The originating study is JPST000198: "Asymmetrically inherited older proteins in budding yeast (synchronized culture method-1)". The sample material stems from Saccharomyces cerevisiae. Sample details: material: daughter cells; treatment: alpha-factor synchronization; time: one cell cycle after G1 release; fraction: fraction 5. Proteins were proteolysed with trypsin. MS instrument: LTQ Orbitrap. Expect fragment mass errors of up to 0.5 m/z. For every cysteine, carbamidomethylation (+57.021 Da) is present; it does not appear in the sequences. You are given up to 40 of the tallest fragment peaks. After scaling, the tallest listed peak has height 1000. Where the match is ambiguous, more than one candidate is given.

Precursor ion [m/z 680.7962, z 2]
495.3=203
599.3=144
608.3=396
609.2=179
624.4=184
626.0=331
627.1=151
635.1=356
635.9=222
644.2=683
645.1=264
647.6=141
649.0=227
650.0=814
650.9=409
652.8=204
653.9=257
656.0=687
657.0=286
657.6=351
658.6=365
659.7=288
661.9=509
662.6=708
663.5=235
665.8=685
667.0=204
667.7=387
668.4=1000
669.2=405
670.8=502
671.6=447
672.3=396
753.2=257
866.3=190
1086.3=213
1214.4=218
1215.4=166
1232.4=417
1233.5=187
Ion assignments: y4 = 495.3 | b5 = 608.3 | b5 13C = 609.2 | y5 = 624.4 | y6 = 753.2 | b7 = 866.3 | b9 = 1086.3 | b10 = 1214.4 | b10 13C = 1215.4 | y10 = 1232.4 | y10 13C = 1233.5
Best hit: KGCFDEEGYQK - 99%
PTMs: only the fixed ones
Chemical formula: C58H85N15O21S
Intensity explained: 18%
Bond coverage: 6 of 10
Protein match: Deoxyhypusine synthase (DYS1, P38791)
Protein's organism: Saccharomyces cerevisiae
Order not fixed by the main ion series: G2-D5, G8-Y9